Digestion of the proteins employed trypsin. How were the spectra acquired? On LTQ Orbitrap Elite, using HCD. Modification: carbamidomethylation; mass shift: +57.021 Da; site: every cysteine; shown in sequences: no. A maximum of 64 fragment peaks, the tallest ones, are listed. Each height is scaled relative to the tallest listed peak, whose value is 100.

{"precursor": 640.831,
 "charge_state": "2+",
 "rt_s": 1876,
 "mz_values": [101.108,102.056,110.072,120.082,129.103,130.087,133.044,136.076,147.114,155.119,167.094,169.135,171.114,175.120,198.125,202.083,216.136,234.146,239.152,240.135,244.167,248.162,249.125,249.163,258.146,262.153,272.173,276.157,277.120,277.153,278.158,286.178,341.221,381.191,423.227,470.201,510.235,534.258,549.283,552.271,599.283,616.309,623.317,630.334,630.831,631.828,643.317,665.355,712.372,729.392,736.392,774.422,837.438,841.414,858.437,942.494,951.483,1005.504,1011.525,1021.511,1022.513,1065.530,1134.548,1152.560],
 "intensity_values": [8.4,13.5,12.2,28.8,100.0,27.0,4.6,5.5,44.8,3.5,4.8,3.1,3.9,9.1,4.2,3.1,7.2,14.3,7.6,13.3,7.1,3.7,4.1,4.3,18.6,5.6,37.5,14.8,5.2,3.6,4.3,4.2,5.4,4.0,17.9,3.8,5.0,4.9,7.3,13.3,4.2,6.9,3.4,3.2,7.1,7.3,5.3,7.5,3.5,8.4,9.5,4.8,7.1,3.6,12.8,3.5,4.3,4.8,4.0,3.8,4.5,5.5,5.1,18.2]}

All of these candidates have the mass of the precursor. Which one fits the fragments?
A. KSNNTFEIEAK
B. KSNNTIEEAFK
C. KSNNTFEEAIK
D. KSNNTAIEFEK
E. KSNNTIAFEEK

Answer: D

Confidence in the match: 0.99
Peaks accounted for:
  101.108 a1
  102.056 imm(E)
  120.082 imm(F)
  129.103 y1-H2O
  130.087 y1-NH3
  147.114 y1
  198.125 b2-H2O
  202.083 internal-SN
  216.136 b2
  249.125 internal-EF-CO
  258.146 y2-H2O
  276.157 y2
  277.120 internal-EF
  286.178 internal-TAI
  423.227 y3
  534.258 y4-H2O
  552.271 y4
  599.283 b6-NH3
  616.309 b6
  631.828 precursor-H2O²⁺
  665.355 y5
  712.372 b7-NH3
  729.392 b7
  736.392 y6
  837.438 y7
  841.414 b8-NH3
  858.437 b8
  951.483 y8
  1005.504 b9
  1065.530 y9
  1134.548 b10
  1152.560 y10